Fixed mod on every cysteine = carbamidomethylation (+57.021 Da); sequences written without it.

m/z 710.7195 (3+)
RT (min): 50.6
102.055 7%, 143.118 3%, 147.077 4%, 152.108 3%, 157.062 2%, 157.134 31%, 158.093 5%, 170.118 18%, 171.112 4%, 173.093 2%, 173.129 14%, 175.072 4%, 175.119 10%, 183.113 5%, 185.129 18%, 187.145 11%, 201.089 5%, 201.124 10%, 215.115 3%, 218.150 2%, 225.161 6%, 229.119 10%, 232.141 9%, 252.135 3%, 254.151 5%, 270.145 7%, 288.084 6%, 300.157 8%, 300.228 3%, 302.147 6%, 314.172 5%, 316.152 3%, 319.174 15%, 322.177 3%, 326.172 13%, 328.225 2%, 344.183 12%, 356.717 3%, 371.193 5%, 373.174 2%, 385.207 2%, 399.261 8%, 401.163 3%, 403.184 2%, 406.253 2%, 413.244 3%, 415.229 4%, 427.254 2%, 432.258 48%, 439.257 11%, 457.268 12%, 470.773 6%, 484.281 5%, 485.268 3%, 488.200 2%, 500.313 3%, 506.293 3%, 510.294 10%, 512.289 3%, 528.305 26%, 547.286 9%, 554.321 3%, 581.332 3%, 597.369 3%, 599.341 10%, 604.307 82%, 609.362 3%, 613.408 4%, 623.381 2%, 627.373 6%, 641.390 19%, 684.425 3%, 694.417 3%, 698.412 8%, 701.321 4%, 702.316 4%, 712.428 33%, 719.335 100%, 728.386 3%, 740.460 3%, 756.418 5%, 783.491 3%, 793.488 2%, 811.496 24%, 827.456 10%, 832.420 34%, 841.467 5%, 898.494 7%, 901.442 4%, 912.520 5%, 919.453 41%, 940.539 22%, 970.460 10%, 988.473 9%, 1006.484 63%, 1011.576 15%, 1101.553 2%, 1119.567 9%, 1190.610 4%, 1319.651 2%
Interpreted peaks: y7 at 719.335, y6 at 604.307, y10 at 1006.484, y4 at 432.258, y9 at 919.453, y8 at 832.420, b6 at 712.428, a2 at 157.134, b4 at 528.305, b7 at 811.496, b8 at 940.539, b5 at 641.390, b2 at 185.129, b9 at 1011.576, y3 at 319.174, int LS-CO at 173.129, int EK[hydroxyisobutyryl]-H2O at 326.172, int IEK[hydroxyisobutyryl] at 457.268, int EK[hydroxyisobutyryl] at 344.183, int IEK[hydroxyisobutyryl]-H2O at 439.257, int LS at 201.124, int VE at 229.119, b4-H2O at 510.294, y1 at 175.119, y10-H2O at 988.473, y2 at 232.141, y5 at 547.286, y11 at 1119.567, int K[hydroxyisobutyryl]LA at 399.261, int AVE at 300.157, imm(E) at 102.055, y3-NH3 at 302.147, int DGD at 288.084, b8^2 at 470.773, b3 at 314.172, y1-NH3 at 158.093, int AVEA at 371.193, int LS-H2O at 183.113, int EA at 201.089, y12 at 1190.610, y9-H2O at 901.442, y7-H2O at 701.321, int SS-CO at 147.077, y4-NH3 at 415.229, int AV at 171.112, int SS at 175.072, int LAVE at 413.244, b9^2 at 506.293, int SLD at 316.152, int K[hydroxyisobutyryl]L-CO at 300.228, b6-H2O at 694.417, b10-NH3^2 at 554.321, a4 at 500.313, int AV-CO at 143.118, b6^2 at 356.717, y2-NH3 at 215.115, int K[hydroxyisobutyryl]L at 328.225, y11-H2O at 1101.553, int EA-CO at 173.093, b5-H2O at 623.381, b7^2 at 406.253, b7-H2O at 793.488, int SLDG at 373.174, y13 at 1319.651, int SS-H2O at 157.062, int SSLD at 403.184
Match: AIEK[hydroxyisobutyryl]LAVEALSSLDGDLSGR (90%)
PTMs: hydroxyisobutyrylation on K4; Chemical formula: C91H156N24O34; Calculated monoisotopic mass: 2129.1216 Da; Mass error: +7.1 ppm; Bonds covered: 18 of 19; Protein: Creatine kinase B-type (Ckb, Q04447); Protein's organism: Mus musculus; Measured neutral mass: 2129.137 Da; Order taken from the database: A1-I2

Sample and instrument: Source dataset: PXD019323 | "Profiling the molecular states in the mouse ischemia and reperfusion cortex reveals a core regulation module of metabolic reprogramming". Organism of origin: Mus musculus. Digestion: trypsin. Note that the data were acquired on Q Exactive Plus with HCD fragmentation.